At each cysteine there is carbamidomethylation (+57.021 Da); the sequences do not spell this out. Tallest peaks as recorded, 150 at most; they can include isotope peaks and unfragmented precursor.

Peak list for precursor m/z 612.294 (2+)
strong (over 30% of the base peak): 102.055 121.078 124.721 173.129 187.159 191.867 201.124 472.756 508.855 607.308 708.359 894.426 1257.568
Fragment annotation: 607.308 [y5]; 708.359 [y6]; 894.426 [y8]; 201.124 [b2]; 173.129 [a2]; 102.055 [imm E]
Proposed sequence: LSEDATPEFSK
Confidence: 90%
Also possible: none close
Monoisotopic mass: 1222.5717 Da
Cleavages seen: 4 of 10
Protein: Maltose excess protein 1-like, chloroplastic (LOC112283555, A0A2K1KG93)
Organism: Physcomitrium patens
Measured neutral mass: 1222.573 Da
Termini: one end was not made by the enzyme
Order taken from the database: L1-S2, D4-A5, P7-K11

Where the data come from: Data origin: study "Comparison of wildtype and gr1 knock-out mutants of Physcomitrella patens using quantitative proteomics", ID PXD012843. The sample material stems from Physcomitrium patens. 15N metabolic labelling of protonema, mill homogenisation, SDS extraction, FASP tryptic digestion; nanoLC C18 50 cm gradient on Q Exactive Plus, positive mode, top-12 HCD data-dependent acquisition. Sample details: material: protonema; treatment: high light; time: 1 h; mixed genotypes: wild type background (plastid roGFP2 sensor line) and gr1 knockout. Cleaved with trypsin. Fragmentation | HCD.